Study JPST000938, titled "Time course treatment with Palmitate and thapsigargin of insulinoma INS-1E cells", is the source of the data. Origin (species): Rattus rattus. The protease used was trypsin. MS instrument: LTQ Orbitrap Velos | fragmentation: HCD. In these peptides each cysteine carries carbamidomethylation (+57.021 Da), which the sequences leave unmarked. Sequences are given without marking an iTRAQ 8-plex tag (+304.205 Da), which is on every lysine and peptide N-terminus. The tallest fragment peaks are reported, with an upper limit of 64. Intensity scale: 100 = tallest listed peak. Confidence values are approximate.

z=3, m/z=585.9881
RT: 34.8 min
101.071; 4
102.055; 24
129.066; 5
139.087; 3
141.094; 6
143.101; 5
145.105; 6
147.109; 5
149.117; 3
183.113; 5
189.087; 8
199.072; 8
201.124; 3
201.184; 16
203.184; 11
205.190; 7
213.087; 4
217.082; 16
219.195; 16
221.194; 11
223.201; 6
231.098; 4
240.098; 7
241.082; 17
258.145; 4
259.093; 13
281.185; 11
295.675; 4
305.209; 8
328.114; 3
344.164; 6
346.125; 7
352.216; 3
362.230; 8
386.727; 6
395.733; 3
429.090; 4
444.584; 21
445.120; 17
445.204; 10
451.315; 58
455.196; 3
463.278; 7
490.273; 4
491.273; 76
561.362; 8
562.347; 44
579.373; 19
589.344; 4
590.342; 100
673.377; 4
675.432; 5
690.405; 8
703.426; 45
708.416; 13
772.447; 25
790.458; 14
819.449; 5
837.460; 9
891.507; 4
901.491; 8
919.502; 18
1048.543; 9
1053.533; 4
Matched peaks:
ion	m/z
b3	590.34
b2	491.27
y1	451.32
b4	703.43
a3	562.35
b5-H2O	772.45
imm E	102.06
y2	579.37
b6	919.50
internal EE-H2O	241.08
internal SE	217.08
b5	790.46
y3	708.42
internal EE	259.09
y4	837.46
b7	1048.54
b1	362.23
y2-H2O	561.36
y3-H2O	690.41
whole tag	305.21
internal SE-CO	189.09
internal SE-H2O	199.07
b6-H2O	901.49
a2	463.28
internal SEE	346.13
internal LS-H2O	183.11
a4	675.43
y4-H2O	819.45
a6	891.51
internal EE-CO	231.10
imm Q	101.07
y6	1053.53
internal SEE-H2O	328.11
internal LS	201.12
Ranking:
* GEVLSEEEQK	high
Modifications: only the fixed ones | Molecular formula: C61[13C]14H126N18[15N]2O27 | Explained intensity: 74% | From protein: Choline/ethanolamine kinase (Chkb, O54783) | Protein positions: 323-332 | Neutral mass: 1754.942 Da